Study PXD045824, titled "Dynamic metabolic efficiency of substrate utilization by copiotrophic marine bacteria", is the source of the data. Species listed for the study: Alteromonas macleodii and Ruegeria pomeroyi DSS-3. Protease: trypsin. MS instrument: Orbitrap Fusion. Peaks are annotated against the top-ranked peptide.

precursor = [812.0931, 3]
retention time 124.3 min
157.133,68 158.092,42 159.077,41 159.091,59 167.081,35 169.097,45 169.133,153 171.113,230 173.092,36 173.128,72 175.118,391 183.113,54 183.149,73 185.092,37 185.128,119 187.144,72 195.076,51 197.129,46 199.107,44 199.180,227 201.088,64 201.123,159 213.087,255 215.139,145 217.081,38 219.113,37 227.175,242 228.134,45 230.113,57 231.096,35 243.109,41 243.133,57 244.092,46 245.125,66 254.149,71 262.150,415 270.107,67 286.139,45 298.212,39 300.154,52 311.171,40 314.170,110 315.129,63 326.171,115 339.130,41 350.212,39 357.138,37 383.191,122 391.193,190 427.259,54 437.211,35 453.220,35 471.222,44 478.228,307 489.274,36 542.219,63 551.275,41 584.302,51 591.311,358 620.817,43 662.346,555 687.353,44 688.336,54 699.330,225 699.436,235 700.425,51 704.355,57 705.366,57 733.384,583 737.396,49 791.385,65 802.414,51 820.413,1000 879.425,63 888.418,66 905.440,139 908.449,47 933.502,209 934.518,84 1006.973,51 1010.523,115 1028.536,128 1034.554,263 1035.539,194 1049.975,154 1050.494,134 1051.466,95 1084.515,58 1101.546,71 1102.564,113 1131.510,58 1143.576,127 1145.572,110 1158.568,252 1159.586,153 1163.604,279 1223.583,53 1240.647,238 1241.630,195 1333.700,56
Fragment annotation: int. IA-CO = 157.133 | y1-NH3 = 158.092 | int. SA = 159.077 | int. PV-CO = 169.133 | int. GI = 171.113 | int. AE-CO = 173.092 | int. LS-CO = 173.128 | y1 = 175.118 | int. LS-H2O = 183.113 | int. IA = 185.128 | int. TL-CO = 187.144 | int. PV = 197.129 | a2 = 199.180 | int. AE = 201.088 | int. LS = 201.123 | int. ET-H2O = 213.087 | int. TL = 215.139 | int. SE = 217.081 | b2 = 227.175 | int. SAA = 230.113 | int. ET = 231.096 | int. IE = 243.133 | int. EN = 244.092 | y2-NH3 = 245.125 | int. GPV = 254.149 | y2 = 262.150 | b3 = 298.212 | int. GIE = 300.154 | int. GGPV = 311.171 | int. IAE = 314.170 | int. AEN = 315.129 | y3 = 391.193 | b4 = 427.259 | y4 = 478.228 | y5 = 591.311 | y6 = 662.346 | b6 = 704.355 | y7 = 733.384 | b7 = 791.385 | y8-H2O = 802.414 | y8 = 820.413 | b9-NH3 = 888.418 | b9 = 905.440 | y9 = 933.502 | y10 = 1034.554 | b11-NH3 = 1084.515 | b11 = 1101.546 | y11-H2O = 1145.572 | b12 = 1158.568 | y11 = 1163.604 | y13 = 1333.700
Match: LIAENYSGGPVGIETLSAALSESR 0.90
Modified residues: none; Mass error: +7.7 ppm; Matched intensity: 67%; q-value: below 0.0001; Protein: Holliday junction branch migration complex subunit RuvB (ruvB, Q5LNT8); Taxon: Ruegeria pomeroyi; Measured neutral mass: 2433.257 Da; Order taken from the database: N5-Y6, P10-V11